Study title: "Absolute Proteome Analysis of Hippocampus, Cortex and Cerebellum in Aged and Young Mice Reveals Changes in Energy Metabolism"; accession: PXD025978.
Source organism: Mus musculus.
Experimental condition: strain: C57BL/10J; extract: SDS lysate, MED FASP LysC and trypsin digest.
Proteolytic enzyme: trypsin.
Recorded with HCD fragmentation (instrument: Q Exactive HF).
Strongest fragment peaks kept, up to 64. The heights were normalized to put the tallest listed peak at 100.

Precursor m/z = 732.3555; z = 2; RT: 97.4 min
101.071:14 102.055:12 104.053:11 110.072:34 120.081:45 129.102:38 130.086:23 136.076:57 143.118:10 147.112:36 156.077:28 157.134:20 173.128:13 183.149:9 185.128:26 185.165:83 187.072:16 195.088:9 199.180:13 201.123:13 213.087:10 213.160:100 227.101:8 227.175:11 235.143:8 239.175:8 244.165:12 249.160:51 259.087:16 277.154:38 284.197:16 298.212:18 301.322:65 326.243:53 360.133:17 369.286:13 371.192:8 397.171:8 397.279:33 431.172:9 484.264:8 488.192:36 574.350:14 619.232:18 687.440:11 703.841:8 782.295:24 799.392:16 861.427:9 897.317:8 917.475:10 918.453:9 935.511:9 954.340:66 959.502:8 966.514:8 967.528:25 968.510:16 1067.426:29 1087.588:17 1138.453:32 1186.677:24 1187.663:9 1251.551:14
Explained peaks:
  104.05 immonium M
  110.07 immonium H
  136.08 immonium Y
  156.08 y1
  157.13 internal LA-CO
  185.13 internal LA
  185.17 a2
  199.18 internal IL-CO
  213.16 b2
  227.18 internal IL
  259.09 y2
  298.21 internal ILA
  326.24 b3
  360.13 y3
  369.29 a4
  397.28 b4
  431.17 y4
  488.19 y5
  619.23 y6
  782.30 y7
  897.32 y8
  954.34 y9
  1067.43 y10
  1138.45 y11
  1251.55 y12
First choice: VILALGDYMGATCH (secure, 99%)
Modifications: none; Elemental formula: C64H102N16O19S2; Mass error: +1.1 ppm; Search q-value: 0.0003; Protein's organism: Mus musculus; Termini: one end was not made by the enzyme